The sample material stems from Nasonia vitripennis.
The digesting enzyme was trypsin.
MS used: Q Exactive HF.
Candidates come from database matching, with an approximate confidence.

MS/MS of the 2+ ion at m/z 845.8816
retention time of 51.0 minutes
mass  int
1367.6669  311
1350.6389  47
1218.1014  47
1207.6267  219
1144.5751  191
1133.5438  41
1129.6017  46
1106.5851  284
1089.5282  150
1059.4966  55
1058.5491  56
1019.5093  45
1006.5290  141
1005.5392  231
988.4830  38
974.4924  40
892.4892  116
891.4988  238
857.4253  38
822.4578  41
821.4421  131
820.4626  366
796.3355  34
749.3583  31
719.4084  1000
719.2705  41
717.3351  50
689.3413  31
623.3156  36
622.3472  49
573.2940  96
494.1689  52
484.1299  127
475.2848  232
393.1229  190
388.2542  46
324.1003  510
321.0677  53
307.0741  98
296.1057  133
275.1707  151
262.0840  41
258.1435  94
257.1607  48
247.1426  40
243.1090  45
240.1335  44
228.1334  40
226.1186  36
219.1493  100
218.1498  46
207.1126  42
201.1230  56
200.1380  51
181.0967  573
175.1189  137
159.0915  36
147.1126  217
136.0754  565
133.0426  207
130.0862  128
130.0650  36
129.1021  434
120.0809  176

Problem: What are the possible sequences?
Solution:
1. YC[Carbamidomethyl]C[Carbamidomethyl]TTNATPFSLQK, probability 99%

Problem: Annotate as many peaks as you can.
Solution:
m/z 719.41: y(6)
m/z 136.08: imm(Y)
m/z 324.10: b(2)
m/z 129.10: y(1)-H2O
m/z 820.46: y(7)
m/z 1367.67: y(12)
m/z 1106.59: y(10)
m/z 891.50: y(8)
m/z 475.28: y(4)
m/z 1005.54: y(9)
m/z 1207.63: y(11)
m/z 147.11: y(1)
m/z 133.04: imm(C(cam))
m/z 120.08: imm(F)
m/z 275.17: y(2)
m/z 296.11: a(2)
m/z 130.09: y(1)-NH3
m/z 484.13: b(3)
m/z 258.14: y(2)-NH3
m/z 201.12: internal SL
m/z 321.07: internal C[Carbamidomethyl]C[Carbamidomethyl]
m/z 622.35: y(5)
m/z 257.16: y(2)-H2O
m/z 1350.64: y(12)-NH3
m/z 388.25: y(3)
m/z 262.08: internal C[Carbamidomethyl]T

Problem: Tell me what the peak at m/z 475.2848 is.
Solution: m/z: 475.2848 | Ion: y(4) | Description: the last 4 residues (SLQK), charge 1+

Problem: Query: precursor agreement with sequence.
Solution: Error in ppm: -0.3 (calculated m/z 845.8818).